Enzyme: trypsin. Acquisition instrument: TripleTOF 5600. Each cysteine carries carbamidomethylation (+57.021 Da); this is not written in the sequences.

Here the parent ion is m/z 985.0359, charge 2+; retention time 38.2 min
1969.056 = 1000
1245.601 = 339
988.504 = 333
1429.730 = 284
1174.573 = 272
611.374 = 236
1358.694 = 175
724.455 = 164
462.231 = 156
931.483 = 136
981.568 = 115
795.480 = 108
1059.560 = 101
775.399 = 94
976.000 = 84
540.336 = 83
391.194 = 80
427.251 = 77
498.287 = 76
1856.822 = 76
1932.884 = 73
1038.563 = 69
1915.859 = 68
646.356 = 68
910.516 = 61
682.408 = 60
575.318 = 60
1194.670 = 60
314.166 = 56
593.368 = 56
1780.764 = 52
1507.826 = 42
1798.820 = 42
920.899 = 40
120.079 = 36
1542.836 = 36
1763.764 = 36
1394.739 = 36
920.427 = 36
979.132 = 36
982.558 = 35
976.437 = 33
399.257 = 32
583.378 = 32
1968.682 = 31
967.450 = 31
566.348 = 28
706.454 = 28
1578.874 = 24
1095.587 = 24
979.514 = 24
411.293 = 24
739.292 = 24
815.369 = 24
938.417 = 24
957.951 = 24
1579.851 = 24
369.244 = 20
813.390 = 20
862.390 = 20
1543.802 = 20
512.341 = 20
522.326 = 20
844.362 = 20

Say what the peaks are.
[(314.166, "b3"), (391.194, "y3"), (399.257, "a4"), (411.293, "int. ALLL"), (427.251, "b4"), (462.231, "y4"), (512.341, "a5"), (522.326, "b5-H2O"), (540.336, "b5"), (575.318, "y5"), (583.378, "a6"), (593.368, "b6-H2O"), (611.374, "b6"), (646.356, "y6"), (706.454, "b7-H2O"), (724.455, "b7"), (775.399, "y7"), (910.516, "b9"), (931.483, "y9"), (981.568, "b10"), (988.504, "y10"), (1038.563, "b11"), (1059.560, "y11"), (1095.587, "b12"), (1174.573, "y12"), (1194.670, "b13"), (1245.601, "y13"), (1358.694, "y14"), (1394.739, "b15"), (1429.730, "y15"), (1507.826, "b16"), (1542.836, "y16"), (1578.874, "b17"), (1969.056, "prec")]

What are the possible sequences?
EALLLAIADAGGVEALASER (99%)

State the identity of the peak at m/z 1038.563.
The signal at m/z 1038.563 corresponds to b11, namely the first 11 residues (EALLLAIADAG), charge 1+.